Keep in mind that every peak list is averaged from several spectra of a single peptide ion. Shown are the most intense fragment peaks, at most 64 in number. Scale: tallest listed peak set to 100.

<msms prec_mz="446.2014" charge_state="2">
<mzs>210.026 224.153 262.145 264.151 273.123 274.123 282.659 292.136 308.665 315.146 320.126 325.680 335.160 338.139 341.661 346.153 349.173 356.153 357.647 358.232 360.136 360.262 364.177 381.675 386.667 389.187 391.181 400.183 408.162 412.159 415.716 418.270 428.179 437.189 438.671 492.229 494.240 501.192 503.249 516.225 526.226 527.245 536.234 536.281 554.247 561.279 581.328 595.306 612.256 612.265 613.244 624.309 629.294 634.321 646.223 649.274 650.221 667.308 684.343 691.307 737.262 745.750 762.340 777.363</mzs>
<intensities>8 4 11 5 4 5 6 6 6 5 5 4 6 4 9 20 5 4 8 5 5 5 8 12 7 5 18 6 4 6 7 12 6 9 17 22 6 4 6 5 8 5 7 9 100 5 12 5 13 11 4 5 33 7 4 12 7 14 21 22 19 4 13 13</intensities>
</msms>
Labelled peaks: 262.145 = y2; 391.181 = y3; 554.247 = y4; 691.307 = y5; 346.153 = y5++; 762.340 = y6; 381.675 = y6++; 338.139 = b3; 501.192 = b4; 536.234 = y4-H2O; 320.126 = b3-H2O; 437.189 = prec-H2O++
Proposed peptide: EAHYESR
Estimated confidence: 0.98
Competing matches: none in contention
Mods: none
Elemental formula: C37H54N12O14
Monoisotopic mass: 890.3882 Da
Explained intensity: 35%
Backbone bonds with an ion: 5 of 6
Order taken from the database: S6-R7

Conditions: Organism: Zea mays. Which fragmentation method? CID.